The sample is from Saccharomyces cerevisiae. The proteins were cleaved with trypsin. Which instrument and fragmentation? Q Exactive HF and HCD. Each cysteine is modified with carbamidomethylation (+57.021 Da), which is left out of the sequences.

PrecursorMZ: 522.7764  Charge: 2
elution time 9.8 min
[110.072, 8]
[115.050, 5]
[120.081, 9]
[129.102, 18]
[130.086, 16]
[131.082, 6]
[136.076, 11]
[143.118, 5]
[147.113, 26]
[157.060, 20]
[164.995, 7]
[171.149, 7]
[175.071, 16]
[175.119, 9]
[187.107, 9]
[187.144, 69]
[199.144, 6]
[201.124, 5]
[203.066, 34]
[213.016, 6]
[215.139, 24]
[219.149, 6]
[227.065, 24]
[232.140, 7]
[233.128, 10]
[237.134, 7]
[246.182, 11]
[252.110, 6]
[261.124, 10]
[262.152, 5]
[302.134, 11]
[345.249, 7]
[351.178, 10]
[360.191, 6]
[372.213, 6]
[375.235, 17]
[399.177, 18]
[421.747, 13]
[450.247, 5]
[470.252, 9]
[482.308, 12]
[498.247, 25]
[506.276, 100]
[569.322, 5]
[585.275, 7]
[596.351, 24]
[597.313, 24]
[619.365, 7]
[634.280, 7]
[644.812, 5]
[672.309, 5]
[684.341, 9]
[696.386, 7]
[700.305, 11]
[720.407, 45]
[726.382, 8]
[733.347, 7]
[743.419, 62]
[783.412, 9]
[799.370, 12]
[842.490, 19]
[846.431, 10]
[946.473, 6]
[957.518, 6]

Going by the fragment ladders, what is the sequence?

The precursor m/z of 522.7764 at charge 2+ translates to a neutral mass of 1043.538 Da.

y series read C-terminus first; origin at water plus a proton (19.018):
y1 147.113: +128.095 = K
y2 246.182: +99.069 = V
y3 345.249: +99.067 = V
y4 482.308: +137.059 = H
y5 596.351: +114.043 = N
y6 743.419: +147.068 = F
y7 842.490: +99.071 = V
y8 957.518: +115.028 = D
Remainder from the last y ion to MH+: 87.03 = S

b series, N-terminal residue first, counted from a proton (1.007):
b2 203.066: +202.059 = a gap consistent with A + M, or D + S
b3 302.134: +99.068 = V
b? 700.305: +398.171 = a gap, not read here
b? 799.370: +99.065 = V
Subtracting water and the last b ion from MH+: 227.16 = a gap consistent with K + V

The matched peptide is SDVFNHVVK, calculated mass 1043.540 Da.

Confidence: 99%
What each peak is: 147.113: y1, 246.182: y2, 345.249: y3, 482.308: y4, 596.351: y5, 743.419: y6, 372.213: y6++, 842.490: y7, 421.747: y7++, 957.518: y8, 203.066: b2, 302.134: b3, 700.305: b6, 799.370: b7, 129.102: y1-H2O, 130.086: y1-NH3, 470.252: y8-H2O++, 175.071: a2, 672.309: a6, 351.178: NHV internal, 399.177: FNH internal, 450.247: NHVV internal, 498.247: VFNH internal, 110.072: imm. H, 120.081: imm. F